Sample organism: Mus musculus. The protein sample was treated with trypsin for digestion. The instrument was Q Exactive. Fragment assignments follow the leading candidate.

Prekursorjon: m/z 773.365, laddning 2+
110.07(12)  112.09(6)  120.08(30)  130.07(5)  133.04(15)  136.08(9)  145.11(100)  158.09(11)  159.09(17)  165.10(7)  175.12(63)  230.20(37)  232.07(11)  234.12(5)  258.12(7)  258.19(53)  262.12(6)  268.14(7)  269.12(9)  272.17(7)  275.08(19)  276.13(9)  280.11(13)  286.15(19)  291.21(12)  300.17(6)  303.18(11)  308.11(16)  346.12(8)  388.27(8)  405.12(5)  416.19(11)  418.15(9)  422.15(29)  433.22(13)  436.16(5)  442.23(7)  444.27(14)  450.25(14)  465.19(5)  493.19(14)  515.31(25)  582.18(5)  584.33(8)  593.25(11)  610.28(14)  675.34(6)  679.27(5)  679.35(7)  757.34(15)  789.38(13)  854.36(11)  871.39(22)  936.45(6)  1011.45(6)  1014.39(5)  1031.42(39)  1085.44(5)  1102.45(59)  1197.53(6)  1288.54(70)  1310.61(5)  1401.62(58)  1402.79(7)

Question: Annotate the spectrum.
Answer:
112.09,imm(R-NH3)
120.08,imm(F)
133.04,imm(C(cam))
145.11,whole tag
158.09,y1-NH3
159.09,imm(W)
175.12,y1
230.20,a1
232.07,internal AC(+57.02)
234.12,internal NF-CO
258.12,internal WA
258.19,b1
262.12,internal NF
275.08,internal C(+57.02)N
276.13,internal FQ
280.11,internal FC(+57.02)-CO
286.15,y2-NH3
303.18,y2
308.11,internal FC(+57.02)
346.12,internal AC(+57.02)N
418.15,internal WAC(+57.02)
422.15,internal C(+57.02)NF
433.22,y3-NH3
436.16,internal C(+57.02)FQ
444.27,b2
450.25,y3
493.19,internal AC(+57.02)NF
515.31,b3
582.18,internal C(+57.02)NFC(+57.02)
593.25,y4-NH3
610.28,y4
675.34,b4
757.34,y5
789.38,b5
854.36,y6-NH3
871.39,y6
936.45,b6
1014.39,y7-NH3
1031.42,y7
1085.44,y8-NH3
1102.45,y8
1288.54,y9

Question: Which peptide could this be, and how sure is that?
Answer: (+144.10)-LWAC(+57.02)NFC(+57.02)FQR (99%)

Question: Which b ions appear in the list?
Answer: b1, b2, b3, b4, b5 and b6.

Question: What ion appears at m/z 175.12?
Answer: m/z 175.12, ion y1, the last residue (R), charge 1+.

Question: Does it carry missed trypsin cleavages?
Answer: Missed cleavages: none.

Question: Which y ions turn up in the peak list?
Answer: y1, y2, y3, y4, y5, y6, y7, y8 and y9.